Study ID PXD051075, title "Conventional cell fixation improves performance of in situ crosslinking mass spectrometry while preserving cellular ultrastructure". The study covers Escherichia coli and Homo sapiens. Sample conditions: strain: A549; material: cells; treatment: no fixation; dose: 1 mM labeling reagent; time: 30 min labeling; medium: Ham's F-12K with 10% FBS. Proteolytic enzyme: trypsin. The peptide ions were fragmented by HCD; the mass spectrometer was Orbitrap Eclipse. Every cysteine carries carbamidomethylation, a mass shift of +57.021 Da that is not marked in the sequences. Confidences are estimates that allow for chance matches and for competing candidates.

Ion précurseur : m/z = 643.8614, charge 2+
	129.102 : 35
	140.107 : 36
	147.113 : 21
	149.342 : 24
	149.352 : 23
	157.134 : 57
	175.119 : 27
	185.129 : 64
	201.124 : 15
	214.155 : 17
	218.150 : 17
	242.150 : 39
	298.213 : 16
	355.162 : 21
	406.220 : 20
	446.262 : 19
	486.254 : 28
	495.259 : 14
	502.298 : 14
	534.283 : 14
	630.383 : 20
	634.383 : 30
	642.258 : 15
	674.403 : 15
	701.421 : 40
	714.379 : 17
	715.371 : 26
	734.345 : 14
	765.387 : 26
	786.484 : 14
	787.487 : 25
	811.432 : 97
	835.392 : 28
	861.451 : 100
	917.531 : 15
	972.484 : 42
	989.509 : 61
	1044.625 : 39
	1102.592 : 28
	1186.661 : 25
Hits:
1) ALIQCAK[+56.0262]DIAK (highly likely, 90%)
Formula: C56H99N15O17S; Error: +1.4 ppm; Intensity explained: 53%; Backbone bonds with an ion: 8 of 10; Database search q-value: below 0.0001; Protein match: Vinculin (VCL, P18206); Organism: Homo sapiens; Precursor neutral mass: 1285.708 Da; Order not shown by the fragments: A1-L2, D8-I9
Interpreted peaks:
* 129.102 = y1-H2O
* 147.113 = y1
* 157.134 = a2
* 185.129 = b2
* 201.124 = y2-NH3
* 214.155 = internal IQ-CO
* 218.150 = y2
* 242.150 = internal IQ
* 298.213 = b3
* 446.262 = y4
* 486.254 = y8-H2O++
* 495.259 = y8++
* 630.383 = y5
* 701.421 = y6
* 861.451 = y7
* 972.484 = y8-NH3
* 989.509 = y8
* 1102.592 = y9